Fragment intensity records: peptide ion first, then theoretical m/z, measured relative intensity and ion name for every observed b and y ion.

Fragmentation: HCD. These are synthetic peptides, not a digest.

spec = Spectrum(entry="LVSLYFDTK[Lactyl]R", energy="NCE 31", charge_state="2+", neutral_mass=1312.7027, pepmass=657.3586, peak_list=[(175.119, 210, "y1"), (213.160, 627, "b2"), (300.192, 305, "b3"), (369.693, 3, "y5^2"), (375.235, 60, "y2"), (413.276, 28, "b4"), (451.224, 80, "y6^2"), (476.283, 292, "y3"), (507.766, 1, "y7^2"), (551.282, 4, "y8^2"), (576.339, 6, "b5"), (591.310, 310, "y4"), (600.817, 9, "y9^2"), (738.378, 669, "y5"), (838.435, 1, "b7"), (901.441, 755, "y6"), (1014.525, 209, "y7"), (1101.557, 999, "y8"), (1200.626, 55, "y9")])

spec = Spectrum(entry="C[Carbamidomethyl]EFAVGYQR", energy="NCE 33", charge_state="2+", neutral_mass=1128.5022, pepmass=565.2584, peak_list=[(175.119, 618, "y1"), (290.081, 568, "b2"), (303.178, 96, "y2"), (437.149, 294, "b3"), (466.241, 116, "y3"), (508.186, 75, "b4"), (523.262, 668, "y4"), (622.331, 509, "y5"), (693.368, 556, "y6"), (840.436, 999, "y7"), (969.479, 62, "y8")])

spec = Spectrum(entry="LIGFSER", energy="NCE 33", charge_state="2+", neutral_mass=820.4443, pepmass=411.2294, peak_list=[(175.119, 279, "y1"), (227.175, 150, "b2"), (284.197, 26, "b3"), (304.162, 23, "y2"), (391.194, 53, "y3"), (538.262, 52, "y4"), (595.283, 999, "y5"), (708.367, 175, "y6")])

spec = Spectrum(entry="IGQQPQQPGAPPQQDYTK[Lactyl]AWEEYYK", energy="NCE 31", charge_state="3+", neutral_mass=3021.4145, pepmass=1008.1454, peak_list=[(147.113, 105, "y1"), (171.113, 48, "b2"), (237.123, 7, "y3^2"), (299.171, 50, "b3"), (310.176, 118, "y2"), (427.230, 122, "b4"), (473.239, 90, "y3"), (524.283, 43, "b5"), (594.782, 19, "y8^2"), (602.282, 47, "y4"), (645.306, 10, "y9^2"), (652.341, 114, "b6"), (731.325, 93, "y5"), (780.400, 271, "b7"), (784.351, 4, "y11^2"), (877.453, 37, "b8"), (917.404, 84, "y6"), (934.474, 37, "b9"), (960.936, 53, "y14^2"), (988.441, 175, "y7"), (1005.511, 286, "b10"), (1009.463, 999, "y15^2"), (1044.981, 15, "y16^2"), (1102.564, 26, "b11"), (1122.018, 212, "y18^2"), (1188.557, 56, "y8"), (1289.605, 49, "y9"), (1298.603, 60, "y21^2"), (1327.675, 1, "b13"), (1452.668, 47, "y10"), (1455.734, 10, "b14"), (1567.695, 57, "y11"), (1570.761, 2, "b15"), (1695.754, 13, "y12"), (1834.872, 7, "b17"), (1920.865, 6, "y14")])